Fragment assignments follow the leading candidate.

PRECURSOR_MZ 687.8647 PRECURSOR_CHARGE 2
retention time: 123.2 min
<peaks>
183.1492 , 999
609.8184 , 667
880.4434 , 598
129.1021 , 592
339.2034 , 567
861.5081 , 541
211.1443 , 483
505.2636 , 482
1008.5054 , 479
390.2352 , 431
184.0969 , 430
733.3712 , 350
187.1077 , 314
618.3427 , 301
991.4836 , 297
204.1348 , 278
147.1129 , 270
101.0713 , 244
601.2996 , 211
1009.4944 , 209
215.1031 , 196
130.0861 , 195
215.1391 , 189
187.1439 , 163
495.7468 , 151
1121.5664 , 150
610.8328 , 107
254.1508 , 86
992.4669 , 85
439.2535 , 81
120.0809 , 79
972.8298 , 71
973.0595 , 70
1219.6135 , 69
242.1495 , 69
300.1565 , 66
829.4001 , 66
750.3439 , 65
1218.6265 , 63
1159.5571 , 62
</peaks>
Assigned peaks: imm. Q at 101.0713, imm. F at 120.0809, a2 at 129.1021, y1-NH3 at 130.0861, y1 at 147.1129, internal-PL-CO at 183.1492, y2-NH3 at 187.1077, y2 at 204.1348, internal-PL at 211.1443, internal-LQ at 242.1495, b3 at 254.1508, internal-PLQ at 339.2034, y4 at 390.2352, y9-H2O²⁺ at 495.7468, y5 at 505.2636, y11-NH3²⁺ at 601.2996, y11²⁺ at 609.8184, y6 at 618.3427, y7 at 733.3712, y8 at 880.4434, y9-NH3 at 991.4836, y9 at 1008.5054, y10 at 1121.5664, y11 at 1218.6265
Likeliest peptide: GVPLQFDIN(deam)SVGK
Certainty: 99%
Chemical formula: C62H99N15O20 | Observed mass: 1373.715 Da

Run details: Derived from Homo sapiens. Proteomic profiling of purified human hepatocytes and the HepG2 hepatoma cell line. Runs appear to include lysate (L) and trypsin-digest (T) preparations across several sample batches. Digestion protease: trypsin. These are HCD spectra.